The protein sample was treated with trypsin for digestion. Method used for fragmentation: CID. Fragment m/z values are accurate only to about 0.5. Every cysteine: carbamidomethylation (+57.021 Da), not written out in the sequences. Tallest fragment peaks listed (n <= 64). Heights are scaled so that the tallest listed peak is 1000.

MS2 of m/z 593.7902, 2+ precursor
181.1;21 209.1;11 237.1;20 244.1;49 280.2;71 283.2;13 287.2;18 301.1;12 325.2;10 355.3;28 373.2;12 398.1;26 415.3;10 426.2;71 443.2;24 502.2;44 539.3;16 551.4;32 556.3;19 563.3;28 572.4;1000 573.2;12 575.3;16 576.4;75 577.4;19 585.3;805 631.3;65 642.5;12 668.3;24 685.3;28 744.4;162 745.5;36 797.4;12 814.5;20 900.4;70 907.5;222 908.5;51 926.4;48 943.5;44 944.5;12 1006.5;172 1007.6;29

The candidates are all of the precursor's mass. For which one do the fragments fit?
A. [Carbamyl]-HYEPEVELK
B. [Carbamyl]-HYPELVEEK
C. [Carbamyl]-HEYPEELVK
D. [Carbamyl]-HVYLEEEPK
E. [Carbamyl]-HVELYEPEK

Answer D: [Carbamyl]-HVYLEEEPK.

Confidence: very likely, 85%
Peak labels: y2 +PK (244.1), y3 +E (373.2), y4 +E (502.2), y5 +E (631.3), y6 +L (744.4), y7 +Y (907.5), y8 +V (1006.5), b1 +[Carbamyl]-H (181.1), b2 +V (280.2), b3 +Y (443.2), b4 +L (556.3), b5 +E (685.3), b6 +E (814.5), b7 +E (943.5), y3-18 (355.3), b3-17 (426.2), y6 M+1 (745.5), y7 M+1 (908.5), b7 M+1 (944.5), y8 M+1 (1007.6)